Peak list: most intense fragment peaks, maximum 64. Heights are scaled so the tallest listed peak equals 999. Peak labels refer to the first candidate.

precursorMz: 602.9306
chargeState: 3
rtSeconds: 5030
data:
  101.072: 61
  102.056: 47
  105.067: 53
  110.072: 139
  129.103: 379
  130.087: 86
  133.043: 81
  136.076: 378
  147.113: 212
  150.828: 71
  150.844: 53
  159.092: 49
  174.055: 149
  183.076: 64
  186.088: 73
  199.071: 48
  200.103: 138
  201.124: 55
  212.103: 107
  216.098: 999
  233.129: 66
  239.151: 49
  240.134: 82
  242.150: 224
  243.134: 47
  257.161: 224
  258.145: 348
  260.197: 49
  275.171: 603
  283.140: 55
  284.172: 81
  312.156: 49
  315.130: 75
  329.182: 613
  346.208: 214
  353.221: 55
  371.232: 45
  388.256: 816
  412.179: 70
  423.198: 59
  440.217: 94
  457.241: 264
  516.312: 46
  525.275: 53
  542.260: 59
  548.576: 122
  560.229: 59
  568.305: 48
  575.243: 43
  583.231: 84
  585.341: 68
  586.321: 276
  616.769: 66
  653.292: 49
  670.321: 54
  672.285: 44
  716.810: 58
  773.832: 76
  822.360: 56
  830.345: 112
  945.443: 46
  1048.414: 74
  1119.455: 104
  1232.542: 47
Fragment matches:
101.07  Q immonium
102.06  E immonium
110.07  H immonium
129.10  y1-H2O
130.09  y1-NH3
133.04  C(cam) immonium
136.08  Y immonium
147.11  y1
159.09  W immonium
233.13  a2
283.14  int PNA
284.17  y2
315.13  int NAE
542.26  y4
548.58  y13^3
560.23  y8^2
575.24  b5
616.77  y9^2
653.29  y5-NH3
670.32  y5
672.29  y10-H2O^2
716.81  y11^2
773.83  y12^2
822.36  y13^2
830.35  y6
1048.41  y7
1119.46  y8
1232.54  y9
Proposed sequence: YPNAELAW[Dioxidation]C[Carbamidomethyl]QEEHK
ID confidence: fairly confident, 90%
Other possibilities: none
Mods: dioxidation on W8 and carbamidomethylation on C9
Error: +1.1 ppm
Backbone bonds with an ion: 11 of 13
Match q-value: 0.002
Precursor neutral mass: 1805.770 Da

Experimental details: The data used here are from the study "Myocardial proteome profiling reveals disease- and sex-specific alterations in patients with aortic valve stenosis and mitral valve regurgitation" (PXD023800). Sample organism: Homo sapiens. Sample conditions: run type: pooled QC; method: Q Exactive HF-X, label-free data-dependent acquisition, unfractionated. Digested with trypsin. The spectra were recorded with HCD fragmentation.